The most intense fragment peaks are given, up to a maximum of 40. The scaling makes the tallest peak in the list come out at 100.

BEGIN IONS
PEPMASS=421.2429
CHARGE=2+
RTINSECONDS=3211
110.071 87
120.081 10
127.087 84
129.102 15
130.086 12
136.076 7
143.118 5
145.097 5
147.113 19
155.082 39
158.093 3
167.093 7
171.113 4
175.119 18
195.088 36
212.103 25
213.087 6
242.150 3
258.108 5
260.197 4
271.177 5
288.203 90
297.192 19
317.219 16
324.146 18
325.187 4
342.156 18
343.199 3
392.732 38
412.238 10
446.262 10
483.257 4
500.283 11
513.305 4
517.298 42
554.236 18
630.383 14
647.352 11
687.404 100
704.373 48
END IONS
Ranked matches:
1. GPGLAEGLK [confident, 99%]
Mods: none
Elemental formula: C37H64N10O12
Theoretical neutral mass: 840.4705 Da
Error: +0.9 ppm
Share of listed intensity explained: 53%
Cleavages seen: 8 of 8
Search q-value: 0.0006
Neutral mass: 840.471 Da
Stretches of unproven order: none
Fragment matches: 687.404 -> y7 | 127.087 -> a2 | 517.298 -> y5 | 155.082 -> b2 | 392.732 -> y8^2 | 212.103 -> b3 | 147.113 -> y1 | 297.192 -> a4 | 317.219 -> y3 | 129.102 -> y1-18 | 630.383 -> y6 | 130.086 -> y1-17 | 412.238 -> parent-18^2 | 446.262 -> y4 | 258.108 -> internal AEG | 143.118 -> internal GL-28 | 171.113 -> internal GL | 260.197 -> y2 | 325.187 -> b4 | 242.150 -> internal GLA

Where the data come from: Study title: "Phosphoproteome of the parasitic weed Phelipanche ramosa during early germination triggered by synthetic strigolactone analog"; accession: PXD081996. The study examines protein phosphorylation changes in conditioned seeds of the root parasitic weed branched broomrape during early germination induced by the synthetic strigolactone analog rac-GR24. Conditioned seeds were treated with GR24 or water for 30 min and 6 h, and peptides before and after phosphopeptide enrichment were profiled. Only one run is deposited here. Conditions of this sample: organism: Phelipanche ramosa; material: seeds. Proteins were proteolysed with trypsin. Fragmentation was carried out by HCD, with Orbitrap Exploris 240 as the instrument.